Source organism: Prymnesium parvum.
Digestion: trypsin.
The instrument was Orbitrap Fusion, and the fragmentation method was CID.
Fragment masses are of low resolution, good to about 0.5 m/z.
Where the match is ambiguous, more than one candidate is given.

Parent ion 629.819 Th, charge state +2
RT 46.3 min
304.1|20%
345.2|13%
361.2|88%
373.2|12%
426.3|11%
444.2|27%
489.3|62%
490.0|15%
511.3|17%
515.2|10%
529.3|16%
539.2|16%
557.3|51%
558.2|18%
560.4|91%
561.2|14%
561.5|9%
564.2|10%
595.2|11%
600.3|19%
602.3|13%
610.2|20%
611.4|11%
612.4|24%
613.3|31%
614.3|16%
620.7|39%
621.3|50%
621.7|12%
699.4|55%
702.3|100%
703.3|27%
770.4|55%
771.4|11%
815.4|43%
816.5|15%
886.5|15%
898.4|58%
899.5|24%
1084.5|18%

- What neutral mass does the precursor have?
  In daltons, 1257.623, from (m/z − 1.00728) × 2.

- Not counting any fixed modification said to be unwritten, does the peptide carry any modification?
  No.

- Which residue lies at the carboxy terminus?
  Arginine, R.

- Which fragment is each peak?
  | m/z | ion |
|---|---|
| 702.3 | y7 |
| 560.4 | y5 |
| 361.2 | y3 |
| 489.3 | y4 |
| 898.4 | b10 |
| 699.4 | b8 |
| 770.4 | b9 |
| 557.3 | b6 |
| 621.3 | p-18^2 |
| 815.4 | y8 |
| 444.2 | b5 |
| 703.3 | y7 isotope |
| 899.5 | b10 isotope |
| 304.1 | y2 |
| 600.3 | a7 |
| 1084.5 | b12 |
| 558.2 | b6 isotope |
| 539.2 | b6-18 |
| 529.3 | a6 |
| 816.5 | y8 isotope |
| 886.5 | y9 |
| 345.2 | a4 |
| 373.2 | b4 |
| 771.4 | b9 isotope |
| 426.3 | b5-18 |

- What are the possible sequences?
  VSDAALAAAQGER
Estimated confidence: 99%
Alternative assignments: none close

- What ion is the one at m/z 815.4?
  The peak at m/z 815.4 is y8: the last 8 residues (LAAAQGER), charge 1+.

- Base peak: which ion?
  m/z 702.3 = y7; the last 7 residues (AAAQGER), charge 1+.